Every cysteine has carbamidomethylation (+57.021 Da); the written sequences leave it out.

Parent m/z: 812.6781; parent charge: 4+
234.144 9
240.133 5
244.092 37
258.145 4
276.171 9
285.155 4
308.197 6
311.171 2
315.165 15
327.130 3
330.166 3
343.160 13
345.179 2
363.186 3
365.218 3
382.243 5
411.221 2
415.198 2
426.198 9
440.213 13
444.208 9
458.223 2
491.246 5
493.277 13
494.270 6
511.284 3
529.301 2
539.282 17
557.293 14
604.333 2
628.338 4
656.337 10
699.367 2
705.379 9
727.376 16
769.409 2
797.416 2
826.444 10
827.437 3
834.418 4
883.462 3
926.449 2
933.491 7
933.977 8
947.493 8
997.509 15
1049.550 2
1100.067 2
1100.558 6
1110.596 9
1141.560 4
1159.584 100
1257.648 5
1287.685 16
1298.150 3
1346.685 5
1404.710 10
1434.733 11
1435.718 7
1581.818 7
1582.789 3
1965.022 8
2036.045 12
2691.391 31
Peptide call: DAGVTLPPLGQYAVGNLFFKPDLETLQESK
Confidence in the match: confident
Mods: none | Theoretical neutral mass: 3246.6812 Da | Error: +0.6 ppm | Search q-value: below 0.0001 | Protein match: Glutamate synthase [NADH] (SMACR_02431, A0A8S8ZNE8) | Neutral mass: 3246.683 Da | Order not fixed by the main ion series: D1-G3, P7-Q11, G15-L17, P21-D22, S29-K30
Peak labels: 234.144 is y2, 240.133 is int(GVT-H2O), 244.092 is b3, 258.145 is int(GVT), 276.171 is int(FK), 285.155 is int(GNL), 308.197 is int(LPP), 315.165 is a4, 343.160 is b4, 345.179 is y3-H2O, 363.186 is y3, 365.218 is int(PPLG), 426.198 is b5-H2O, 444.208 is b5, 458.223 is int(LQES), 491.246 is y4, 493.277 is int(PPLGQ), 529.301 is a6, 539.282 is b6-H2O, 557.293 is b6, 604.333 is y5, 656.337 is int(PPLGQY), 705.379 is y6, 834.418 is y7, 933.491 is y16++, 947.493 is y8, 1049.550 is b11, 1100.067 is y19++, 1141.560 is y10-H2O, 1159.584 is y10, 1287.685 is y11, 1434.733 is y12, 1581.818 is y13, 1965.022 is y17, 2036.045 is y18, 2691.391 is y24

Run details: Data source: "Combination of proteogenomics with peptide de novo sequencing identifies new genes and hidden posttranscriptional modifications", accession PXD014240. Taxonomy: Sordaria macrospora. Experimental condition: strain: R19027 (wild type); genotype: wild type; genome: PRJNA391581; material: mycelium; time: 7 days; medium: BMM liquid medium; method: trypsin digestion, pH 8. The digesting enzyme was trypsin.